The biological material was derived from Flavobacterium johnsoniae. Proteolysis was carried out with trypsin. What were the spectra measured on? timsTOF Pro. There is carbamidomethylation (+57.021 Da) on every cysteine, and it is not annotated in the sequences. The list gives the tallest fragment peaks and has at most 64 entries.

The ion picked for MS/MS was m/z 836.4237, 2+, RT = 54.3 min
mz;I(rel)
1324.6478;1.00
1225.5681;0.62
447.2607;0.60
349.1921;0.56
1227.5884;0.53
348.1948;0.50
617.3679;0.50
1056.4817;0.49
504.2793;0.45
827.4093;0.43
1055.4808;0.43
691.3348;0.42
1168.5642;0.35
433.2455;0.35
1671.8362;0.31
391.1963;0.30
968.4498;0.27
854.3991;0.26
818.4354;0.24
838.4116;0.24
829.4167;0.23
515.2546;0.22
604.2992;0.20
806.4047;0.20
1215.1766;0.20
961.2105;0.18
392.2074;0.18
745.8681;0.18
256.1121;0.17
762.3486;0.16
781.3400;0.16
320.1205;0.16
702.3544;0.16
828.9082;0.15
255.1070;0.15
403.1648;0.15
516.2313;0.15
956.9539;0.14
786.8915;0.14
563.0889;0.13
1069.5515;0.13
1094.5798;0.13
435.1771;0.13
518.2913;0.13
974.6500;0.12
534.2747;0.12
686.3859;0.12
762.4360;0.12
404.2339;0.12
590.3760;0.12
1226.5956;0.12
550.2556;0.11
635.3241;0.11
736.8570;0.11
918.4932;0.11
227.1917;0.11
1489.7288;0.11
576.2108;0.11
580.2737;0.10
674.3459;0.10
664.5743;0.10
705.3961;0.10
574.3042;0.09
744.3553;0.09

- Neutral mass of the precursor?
  Result 1670.833 Da; calc: (m/z − 1.00728) × 2.

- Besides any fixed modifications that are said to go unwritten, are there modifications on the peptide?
  No.

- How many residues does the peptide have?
  A total of 15 residues.

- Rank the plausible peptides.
  ALYVGISNYSAEQTR
Chance of being right: 99%
Next best: n/a

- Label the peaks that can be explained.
  b3 348.1948
internal LYVG 433.2455
b4 447.2607
b5 504.2793
y4-H2O 515.2546
y4-NH3 516.2313
y5 604.2992
b6 617.3679
b7-H2O 686.3859
y6 691.3348
y13++ 744.3553
b8 818.4354
precursor-H2O++ 827.4093
y7 854.3991
y8 968.4498
y9 1055.4808
y9 isotope 1056.4817
y10 1168.5642
y11 1225.5681
y12 1324.6478
precursor 1671.8362